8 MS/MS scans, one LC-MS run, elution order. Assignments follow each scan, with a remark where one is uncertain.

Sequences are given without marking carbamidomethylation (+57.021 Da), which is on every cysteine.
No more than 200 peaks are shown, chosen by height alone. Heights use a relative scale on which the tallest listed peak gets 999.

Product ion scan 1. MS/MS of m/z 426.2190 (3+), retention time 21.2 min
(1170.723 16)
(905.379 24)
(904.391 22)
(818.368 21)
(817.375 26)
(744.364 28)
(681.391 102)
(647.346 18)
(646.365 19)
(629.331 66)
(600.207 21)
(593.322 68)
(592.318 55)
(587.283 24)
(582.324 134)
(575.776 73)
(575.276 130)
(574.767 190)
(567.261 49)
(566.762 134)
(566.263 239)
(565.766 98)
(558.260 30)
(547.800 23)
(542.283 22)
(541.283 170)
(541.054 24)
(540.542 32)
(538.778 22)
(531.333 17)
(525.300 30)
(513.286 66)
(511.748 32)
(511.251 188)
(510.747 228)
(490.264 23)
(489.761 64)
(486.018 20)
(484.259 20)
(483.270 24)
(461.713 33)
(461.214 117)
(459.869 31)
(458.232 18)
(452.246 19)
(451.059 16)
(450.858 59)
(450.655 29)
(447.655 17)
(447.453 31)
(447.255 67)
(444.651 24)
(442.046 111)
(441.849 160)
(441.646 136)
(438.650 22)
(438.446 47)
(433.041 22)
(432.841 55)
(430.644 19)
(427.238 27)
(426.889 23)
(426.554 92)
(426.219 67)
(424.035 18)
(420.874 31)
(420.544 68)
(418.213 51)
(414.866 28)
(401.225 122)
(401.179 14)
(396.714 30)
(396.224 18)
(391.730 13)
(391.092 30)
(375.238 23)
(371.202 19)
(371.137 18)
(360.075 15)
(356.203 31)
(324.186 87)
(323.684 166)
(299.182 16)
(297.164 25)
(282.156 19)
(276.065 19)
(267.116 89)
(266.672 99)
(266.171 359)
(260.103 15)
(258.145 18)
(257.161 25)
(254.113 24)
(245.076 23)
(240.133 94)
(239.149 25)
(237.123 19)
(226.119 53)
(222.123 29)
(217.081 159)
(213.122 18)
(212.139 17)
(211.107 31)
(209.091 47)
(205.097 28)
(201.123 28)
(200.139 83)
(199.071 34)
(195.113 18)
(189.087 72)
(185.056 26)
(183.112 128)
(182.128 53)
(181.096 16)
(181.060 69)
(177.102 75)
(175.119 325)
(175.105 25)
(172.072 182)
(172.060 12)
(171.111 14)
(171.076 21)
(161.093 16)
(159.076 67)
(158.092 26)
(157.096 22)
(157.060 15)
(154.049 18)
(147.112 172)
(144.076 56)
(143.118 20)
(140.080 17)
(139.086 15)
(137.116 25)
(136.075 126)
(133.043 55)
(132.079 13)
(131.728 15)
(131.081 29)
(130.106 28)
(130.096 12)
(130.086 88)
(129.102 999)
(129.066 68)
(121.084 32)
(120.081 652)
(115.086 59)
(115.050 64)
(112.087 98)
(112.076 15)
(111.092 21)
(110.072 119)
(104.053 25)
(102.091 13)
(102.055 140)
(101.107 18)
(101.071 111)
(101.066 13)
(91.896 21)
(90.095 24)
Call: KQVCDDISRR
Probability correct: 99%
Elemental formula: C50H89N19O18S | Calculated mass: 1275.6354 Da
Annotation:
  175.119 y1
  531.333 y4
  266.171 y4^2
  646.365 y5
  323.684 y5^2
  461.214 y7^2
  510.747 y8^2
  257.161 b2
  158.092 y1-NH3
  401.225 y3-NH3
  629.331 y5-NH3
  744.364 y6-NH3
  904.391 y7-NH3
  565.766 y9-H2O^2
  566.263 y9-NH3^2
  239.149 b2-H2O
  240.133 b2-NH3
  120.081 b2-H2O^2
  101.107 a1
  420.544 parent-NH3^3
  426.219 parent^3
  391.092 int CDD
  101.071 imm. Q
  112.087 imm. R-NH3
  133.043 imm. C(cam)
  266.672 y4^2 isotope
  324.186 y5^2 isotope
  426.554 parent^3 isotope
  426.889 parent^3 2nd isotope
  461.713 y7^2 isotope
  511.251 y8^2 isotope
  511.748 y8^2 2nd isotope
  566.762 y9-NH3^2 isotope
  567.261 y9-NH3^2 2nd isotope

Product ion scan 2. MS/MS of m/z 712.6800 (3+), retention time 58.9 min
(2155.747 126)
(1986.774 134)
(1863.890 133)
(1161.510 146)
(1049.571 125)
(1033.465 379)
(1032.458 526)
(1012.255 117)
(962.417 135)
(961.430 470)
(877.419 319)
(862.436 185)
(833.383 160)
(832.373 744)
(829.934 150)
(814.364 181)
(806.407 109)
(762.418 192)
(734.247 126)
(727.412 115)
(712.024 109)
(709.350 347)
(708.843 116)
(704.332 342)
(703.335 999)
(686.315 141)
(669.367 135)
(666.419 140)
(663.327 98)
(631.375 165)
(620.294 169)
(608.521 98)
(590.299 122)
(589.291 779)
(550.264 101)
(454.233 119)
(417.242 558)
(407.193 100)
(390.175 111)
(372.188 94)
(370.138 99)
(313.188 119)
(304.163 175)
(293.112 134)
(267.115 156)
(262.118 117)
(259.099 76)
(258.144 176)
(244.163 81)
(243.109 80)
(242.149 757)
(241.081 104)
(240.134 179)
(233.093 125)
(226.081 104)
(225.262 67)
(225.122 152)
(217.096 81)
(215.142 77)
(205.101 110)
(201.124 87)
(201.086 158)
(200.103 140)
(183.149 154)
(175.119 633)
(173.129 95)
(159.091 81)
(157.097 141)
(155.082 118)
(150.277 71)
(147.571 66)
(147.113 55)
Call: LQAQKEYLEAEENGDLER picked at isotope +1
Probability correct: 85%
Runners-up: LQAQ(+0.98)KEYLEAEENGDLER (5%)
The extra dalton could be deamidation or an isotope peak.
Elemental formula: C90H143N25O35 | Calculated mass: 2134.0178 Da
Annotation for the first candidate:
  175.119 y1
  304.163 y2
  417.242 y3
  589.291 y5
  703.335 y6
  832.373 y7
  961.430 y8
  1032.458 y9
  1161.510 y10
  242.149 b2
  313.188 b3
  686.315 y6-NH3
  814.364 y7-H2O
  225.122 b2-NH3
  200.103 int QA
  201.086 int EA
  240.134 int KE-H2O
  258.144 int KE
  293.112 int EY
  590.299 y5 isotope
  704.332 y6 isotope
  833.383 y7 isotope
  1033.465 y9 isotope

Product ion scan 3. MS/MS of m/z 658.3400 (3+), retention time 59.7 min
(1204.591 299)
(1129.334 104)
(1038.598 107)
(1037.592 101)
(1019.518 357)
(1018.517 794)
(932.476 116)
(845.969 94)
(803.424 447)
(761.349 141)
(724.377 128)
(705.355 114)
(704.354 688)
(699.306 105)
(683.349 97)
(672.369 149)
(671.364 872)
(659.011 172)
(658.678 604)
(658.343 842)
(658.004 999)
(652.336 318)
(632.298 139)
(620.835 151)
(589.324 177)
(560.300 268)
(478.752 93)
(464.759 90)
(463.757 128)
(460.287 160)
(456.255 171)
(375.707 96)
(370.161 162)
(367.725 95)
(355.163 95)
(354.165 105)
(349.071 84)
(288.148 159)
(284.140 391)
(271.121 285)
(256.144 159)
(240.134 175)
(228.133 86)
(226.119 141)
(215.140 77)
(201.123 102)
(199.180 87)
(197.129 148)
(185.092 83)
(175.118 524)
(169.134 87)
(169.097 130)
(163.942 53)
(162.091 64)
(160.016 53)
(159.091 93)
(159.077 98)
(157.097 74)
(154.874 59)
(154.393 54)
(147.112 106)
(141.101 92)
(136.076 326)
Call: MRAPSKPWSQVDEATIR picked at isotope +1
Probability correct: 90%
Elemental formula: C85H138N26O26S | Calculated mass: 1970.9996 Da
Annotation:
  175.118 y1
  460.287 y4
  589.324 y5
  704.354 y6
  803.424 y7
  1018.517 y9
  1204.591 y10
  288.148 b2
  671.364 b6
  271.121 b2-NH3
  375.707 b7-H2O^2
  652.336 parent-NH3^3
  658.004 parent^3
  141.101 int AP-CO
  157.097 int PS-CO
  169.097 int AP
  185.092 int PS
  197.129 int TI-H2O
  215.140 int TI
  228.133 int QV
  256.144 int PW-CO
  284.140 int PW
  683.349 int PSKPWS
  159.091 imm. W
  658.343 parent^3 isotope
  658.678 parent^3 2nd isotope
  659.011 parent^3 3rd isotope
  672.369 b6 isotope
  705.355 y6 isotope
  1019.518 y9 isotope

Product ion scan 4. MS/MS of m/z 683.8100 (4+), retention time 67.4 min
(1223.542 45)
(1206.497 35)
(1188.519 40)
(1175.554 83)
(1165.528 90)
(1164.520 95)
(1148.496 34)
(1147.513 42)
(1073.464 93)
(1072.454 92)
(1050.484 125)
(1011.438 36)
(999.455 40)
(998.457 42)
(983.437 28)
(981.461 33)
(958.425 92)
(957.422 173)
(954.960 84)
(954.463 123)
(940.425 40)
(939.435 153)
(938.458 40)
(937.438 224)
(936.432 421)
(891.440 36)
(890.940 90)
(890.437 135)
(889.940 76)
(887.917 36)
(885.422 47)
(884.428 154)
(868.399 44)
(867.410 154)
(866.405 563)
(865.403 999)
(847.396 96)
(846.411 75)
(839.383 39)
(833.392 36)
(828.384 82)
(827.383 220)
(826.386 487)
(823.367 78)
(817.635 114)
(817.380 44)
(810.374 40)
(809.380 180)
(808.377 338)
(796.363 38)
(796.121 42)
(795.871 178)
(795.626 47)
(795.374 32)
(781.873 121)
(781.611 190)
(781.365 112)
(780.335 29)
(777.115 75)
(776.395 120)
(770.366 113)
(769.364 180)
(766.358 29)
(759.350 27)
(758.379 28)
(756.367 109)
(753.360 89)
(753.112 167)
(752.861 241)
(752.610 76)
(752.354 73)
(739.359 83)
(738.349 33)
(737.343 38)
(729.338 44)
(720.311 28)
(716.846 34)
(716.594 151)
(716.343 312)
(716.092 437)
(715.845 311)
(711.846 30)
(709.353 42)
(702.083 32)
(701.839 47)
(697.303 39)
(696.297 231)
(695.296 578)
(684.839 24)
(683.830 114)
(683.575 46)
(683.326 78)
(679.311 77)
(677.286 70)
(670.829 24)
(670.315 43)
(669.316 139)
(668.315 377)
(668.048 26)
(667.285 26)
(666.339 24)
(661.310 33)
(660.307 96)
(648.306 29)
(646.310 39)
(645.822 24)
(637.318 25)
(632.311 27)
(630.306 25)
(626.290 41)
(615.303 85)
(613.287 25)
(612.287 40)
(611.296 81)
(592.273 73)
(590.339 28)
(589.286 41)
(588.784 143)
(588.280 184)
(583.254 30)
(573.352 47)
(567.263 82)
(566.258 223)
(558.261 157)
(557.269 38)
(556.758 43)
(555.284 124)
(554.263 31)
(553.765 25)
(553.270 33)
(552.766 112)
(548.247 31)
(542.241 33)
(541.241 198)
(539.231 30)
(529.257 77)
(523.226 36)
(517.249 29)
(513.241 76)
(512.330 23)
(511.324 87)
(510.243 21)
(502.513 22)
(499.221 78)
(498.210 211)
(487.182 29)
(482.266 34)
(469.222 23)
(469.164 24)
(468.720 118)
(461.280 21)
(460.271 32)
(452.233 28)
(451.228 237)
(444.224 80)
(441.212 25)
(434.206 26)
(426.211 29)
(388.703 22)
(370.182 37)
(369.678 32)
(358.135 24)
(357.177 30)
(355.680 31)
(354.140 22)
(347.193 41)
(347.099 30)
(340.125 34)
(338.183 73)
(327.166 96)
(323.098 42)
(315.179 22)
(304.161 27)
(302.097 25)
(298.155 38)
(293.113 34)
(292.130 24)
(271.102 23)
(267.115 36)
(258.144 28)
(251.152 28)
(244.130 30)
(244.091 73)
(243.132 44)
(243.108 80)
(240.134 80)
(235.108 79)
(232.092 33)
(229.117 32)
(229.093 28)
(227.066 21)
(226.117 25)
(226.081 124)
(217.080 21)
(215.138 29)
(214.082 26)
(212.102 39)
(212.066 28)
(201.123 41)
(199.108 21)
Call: KPGHGIADCPAALEN(+0.98)QDMGTGICYR
Probability correct: 60%
Runners-up: KPGHGIADCPAALENQ(+0.98)DMGTGICYR (35%); KPGHGIADCPAALENQDMGTGICYR picked at isotope +1 (5%)
Annotation for the first candidate:
  338.183 y2
  498.210 y3
  611.296 y4
  668.315 y5
  769.364 y6
  826.386 y7
  957.422 y8
  1072.454 y9
  590.339 b6
  776.395 b8
  388.703 b8^2
  936.432 b9
  468.720 b9^2
  517.249 b10^2
  552.766 b11^2
  1175.554 b12
  588.280 b12^2
  709.353 b14^2
  554.263 b16^3
  808.377 y7-H2O
  1148.496 y21-NH3^2
  679.311 parent-H2O^4
  240.134 int PAA
  347.099 int ADC
  357.177 int GIAD
  469.222 b9^2 isotope
  553.270 b11^2 isotope
  588.784 b12^2 isotope
  589.286 b12^2 2nd isotope
  669.316 y5 isotope
  670.315 y5 2nd isotope
  770.366 y6 isotope
  809.380 y7-H2O isotope
  827.383 y7 isotope
  828.384 y7 2nd isotope
  937.438 b9 isotope
  958.425 y8 isotope
  1073.464 y9 isotope

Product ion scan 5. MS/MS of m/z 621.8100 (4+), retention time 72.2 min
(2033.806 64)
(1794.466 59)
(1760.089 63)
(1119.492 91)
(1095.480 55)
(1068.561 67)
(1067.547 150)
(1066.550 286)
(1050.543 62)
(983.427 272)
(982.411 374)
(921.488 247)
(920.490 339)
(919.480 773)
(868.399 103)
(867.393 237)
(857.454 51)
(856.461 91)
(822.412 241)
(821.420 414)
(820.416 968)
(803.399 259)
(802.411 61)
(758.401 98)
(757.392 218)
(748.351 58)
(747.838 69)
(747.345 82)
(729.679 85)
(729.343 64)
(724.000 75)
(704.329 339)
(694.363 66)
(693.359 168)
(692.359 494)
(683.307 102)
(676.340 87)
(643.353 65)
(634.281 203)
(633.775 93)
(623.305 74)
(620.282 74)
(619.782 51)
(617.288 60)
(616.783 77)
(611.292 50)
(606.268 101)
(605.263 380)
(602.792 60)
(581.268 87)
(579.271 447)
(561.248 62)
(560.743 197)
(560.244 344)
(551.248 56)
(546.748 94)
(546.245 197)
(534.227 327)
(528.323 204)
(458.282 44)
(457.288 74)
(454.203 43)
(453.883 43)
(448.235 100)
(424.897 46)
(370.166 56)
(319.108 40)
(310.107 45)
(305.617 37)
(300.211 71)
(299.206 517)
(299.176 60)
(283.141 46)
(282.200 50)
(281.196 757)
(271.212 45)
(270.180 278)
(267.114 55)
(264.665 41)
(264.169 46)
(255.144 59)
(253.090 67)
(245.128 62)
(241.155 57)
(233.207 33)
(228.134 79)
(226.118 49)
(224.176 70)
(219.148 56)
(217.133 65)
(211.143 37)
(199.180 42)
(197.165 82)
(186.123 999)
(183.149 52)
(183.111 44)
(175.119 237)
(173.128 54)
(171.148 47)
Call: GKLPGQ(+0.98)ERPSDDHFVQIMCIR
Probability correct: 50%
Runners-up: GKLPGQERPSDDHFVQIMCIR picked at isotope +1 (40%)
The extra dalton could be deamidation or an isotope peak.
Annotation for the first candidate:
  175.119 y1
  448.235 y3
  579.271 y4
  692.359 y5
  820.416 y6
  919.480 y7
  1066.550 y8
  729.343 y18^3
  186.123 b2
  299.206 b3
  803.399 y6-NH3
  281.196 b3-H2O
  271.212 a3
  183.149 int LP-CO
  211.143 int LP
  228.134 int VQ
  253.090 int DH
  282.200 b3-H2O isotope
  300.211 b3 isotope
  693.359 y5 isotope
  694.363 y5 2nd isotope
  729.679 y18^3 isotope
  821.420 y6 isotope
  920.490 y7 isotope
  921.488 y7 2nd isotope
  1067.547 y8 isotope

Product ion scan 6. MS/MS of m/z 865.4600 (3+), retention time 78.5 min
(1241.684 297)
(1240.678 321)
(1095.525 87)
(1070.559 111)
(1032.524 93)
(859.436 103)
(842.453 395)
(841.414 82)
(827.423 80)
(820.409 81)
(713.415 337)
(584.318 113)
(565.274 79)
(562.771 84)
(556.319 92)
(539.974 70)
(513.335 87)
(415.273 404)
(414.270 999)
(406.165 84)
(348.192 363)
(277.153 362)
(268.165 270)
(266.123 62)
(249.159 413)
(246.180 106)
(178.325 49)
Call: LYAVHQEGNKNVGLDIEAEVPAVK picked at isotope +1
Probability correct: 90%
Elemental formula: C115H185N31O37 | Calculated mass: 2592.3548 Da
Annotation:
  246.180 y2
  414.270 y4
  513.335 y5
  713.415 y7
  842.453 y8
  1070.559 y10
  1240.678 y12
  827.423 y23^3
  277.153 b2
  348.192 b3
  584.318 b5
  841.414 b7
  249.159 a2
  556.319 a5
  859.436 parent-NH3^3
  266.123 int HQ
  268.165 int VPA
  415.273 y4 isotope
  1241.684 y12 isotope

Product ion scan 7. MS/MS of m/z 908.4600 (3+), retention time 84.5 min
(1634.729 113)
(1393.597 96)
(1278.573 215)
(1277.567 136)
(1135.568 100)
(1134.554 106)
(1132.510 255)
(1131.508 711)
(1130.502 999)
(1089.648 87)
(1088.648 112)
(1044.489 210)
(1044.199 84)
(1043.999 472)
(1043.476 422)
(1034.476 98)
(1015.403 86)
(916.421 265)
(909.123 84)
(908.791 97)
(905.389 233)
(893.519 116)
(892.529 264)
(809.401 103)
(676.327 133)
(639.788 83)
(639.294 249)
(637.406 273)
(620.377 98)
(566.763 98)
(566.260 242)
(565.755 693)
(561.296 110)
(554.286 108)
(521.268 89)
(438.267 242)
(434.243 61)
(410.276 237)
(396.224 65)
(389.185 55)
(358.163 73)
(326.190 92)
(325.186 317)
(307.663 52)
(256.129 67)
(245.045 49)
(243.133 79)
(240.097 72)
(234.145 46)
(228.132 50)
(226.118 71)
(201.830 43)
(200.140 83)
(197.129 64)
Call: KAPLNIPGTPVLEDFPQNDDEKER picked at isotope +1
Probability correct: 90%
Elemental formula: C119H188N32O41 | Calculated mass: 2721.3610 Da
Annotation:
  561.296 y4
  676.327 y5
  905.389 y7
  1130.502 y9
  565.755 y9^2
  1277.567 y10
  639.294 y10^2
  1634.729 y13
  1043.476 y18^2
  809.401 y21^3
  200.140 b2
  410.276 b4
  637.406 b6
  892.529 b9
  1088.648 b11
  1034.476 y18-H2O^2
  197.129 b4-NH3^2
  620.377 b6-NH3
  226.118 int PQ
  243.133 int LE
  256.129 int PGT
  325.186 int PLN
  358.163 int LED
  396.224 int APLN
  554.286 int PVLED
  326.190 int PLN isotope
  566.260 y9^2 isotope
  566.763 y9^2 2nd isotope
  1089.648 b11 isotope
  1131.508 y9 isotope
  1132.510 y9 2nd isotope
  1278.573 y10 isotope

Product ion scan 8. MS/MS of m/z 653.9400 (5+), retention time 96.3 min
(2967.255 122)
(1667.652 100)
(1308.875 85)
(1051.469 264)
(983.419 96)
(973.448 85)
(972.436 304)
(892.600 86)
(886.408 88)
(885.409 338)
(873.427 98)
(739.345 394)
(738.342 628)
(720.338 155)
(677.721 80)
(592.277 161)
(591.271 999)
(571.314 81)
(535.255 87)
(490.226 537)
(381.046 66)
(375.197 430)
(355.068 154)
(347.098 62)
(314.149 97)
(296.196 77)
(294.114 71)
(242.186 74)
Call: LKETSENALKKPVADCVISIPSFFTDAER
Probability correct: 90%
Elemental formula: C144H233N37O47S | Calculated mass: 3264.6700 Da
Annotation:
  375.197 y3
  490.226 y4
  591.271 y5
  738.342 y6
  885.409 y7
  972.436 y8
  535.255 y9^2
  242.186 b2
  873.427 b8
  720.338 y6-H2O
  1051.469 y9-H2O
  347.098 int ADC
  592.277 y5 isotope
  739.345 y6 isotope
  886.408 y7 isotope
  973.448 y8 isotope

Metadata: The sample is from Homo sapiens. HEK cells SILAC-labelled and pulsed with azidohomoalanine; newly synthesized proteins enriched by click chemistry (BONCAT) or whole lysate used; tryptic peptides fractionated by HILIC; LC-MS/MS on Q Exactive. Digested with trypsin. Spectra were acquired by HCD fragmentation.